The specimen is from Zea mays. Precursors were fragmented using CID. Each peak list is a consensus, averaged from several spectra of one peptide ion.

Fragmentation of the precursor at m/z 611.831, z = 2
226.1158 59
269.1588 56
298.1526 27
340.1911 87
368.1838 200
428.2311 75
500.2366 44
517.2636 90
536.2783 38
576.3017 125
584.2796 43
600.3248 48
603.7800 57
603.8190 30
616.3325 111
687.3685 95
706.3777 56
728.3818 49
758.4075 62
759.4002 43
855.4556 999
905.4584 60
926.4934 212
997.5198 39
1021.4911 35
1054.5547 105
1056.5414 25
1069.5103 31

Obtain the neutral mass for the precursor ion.
Applying (m/z − 1.00728) × 2 yields 1221.647 Da.

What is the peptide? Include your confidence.
1. APGAAPAAVPASSR (99%)

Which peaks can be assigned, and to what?
226.1158 [b3]; 340.1911 [a5]; 368.1838 [b5]; 428.2311 [y9^2]; 500.2366 [y5-NH3]; 517.2636 [y5]; 536.2783 [b7]; 576.3017 [y13^2]; 616.3325 [y6]; 687.3685 [y7]; 706.3777 [b9]; 758.4075 [y8]; 759.4002 [y8 iso1]; 855.4556 [y9]; 926.4934 [y10]; 997.5198 [y11]; 1054.5547 [y12]

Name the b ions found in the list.
b3, b5, b7 and b9.